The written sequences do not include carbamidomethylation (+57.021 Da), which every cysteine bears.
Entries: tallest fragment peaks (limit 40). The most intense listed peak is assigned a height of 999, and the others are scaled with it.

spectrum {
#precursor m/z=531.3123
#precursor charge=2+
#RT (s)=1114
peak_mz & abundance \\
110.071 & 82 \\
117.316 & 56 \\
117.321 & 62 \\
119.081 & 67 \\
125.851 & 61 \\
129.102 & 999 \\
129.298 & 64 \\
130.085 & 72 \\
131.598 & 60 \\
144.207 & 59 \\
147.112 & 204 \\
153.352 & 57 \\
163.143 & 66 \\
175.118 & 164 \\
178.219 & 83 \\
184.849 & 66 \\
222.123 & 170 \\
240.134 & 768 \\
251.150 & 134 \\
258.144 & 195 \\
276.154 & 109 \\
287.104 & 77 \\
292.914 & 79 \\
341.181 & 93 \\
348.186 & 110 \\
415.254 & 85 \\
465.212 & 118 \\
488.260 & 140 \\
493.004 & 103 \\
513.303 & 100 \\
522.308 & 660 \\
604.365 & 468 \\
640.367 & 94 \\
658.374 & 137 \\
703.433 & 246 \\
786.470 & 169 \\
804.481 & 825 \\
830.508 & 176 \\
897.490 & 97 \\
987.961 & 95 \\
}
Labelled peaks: 129.102 [y1-H2O], 130.085 [y1-NH3], 147.112 [y1], 240.134 [b2-H2O], 258.144 [b2], 276.154 [y2], 341.181 [b3-H2O], 522.308 [precursor-H2O++], 604.365 [y5], 640.367 [b6-H2O], 658.374 [b6], 703.433 [y6], 786.470 [b7], 804.481 [y7]
ID: EKTVSLKEK (0.99)
Modifications: none; Precursor error: -2.6 ppm; Matched intensity: 67%; Protein match: Serine--tRNA ligase (Fjoh_0847, A5FLP7); Protein positions: 77-85; Measured neutral mass: 1060.610 Da; Order taken from the database: E1-K2, S5-L6

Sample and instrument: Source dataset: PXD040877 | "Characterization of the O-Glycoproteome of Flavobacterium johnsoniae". The biological material was derived from Flavobacterium johnsoniae UW101. The sample: strain: UW101; extract: SDS-PAGE gel bands, trypsin digest. The digesting enzyme was trypsin. The measurements were made on Orbitrap Fusion Lumos.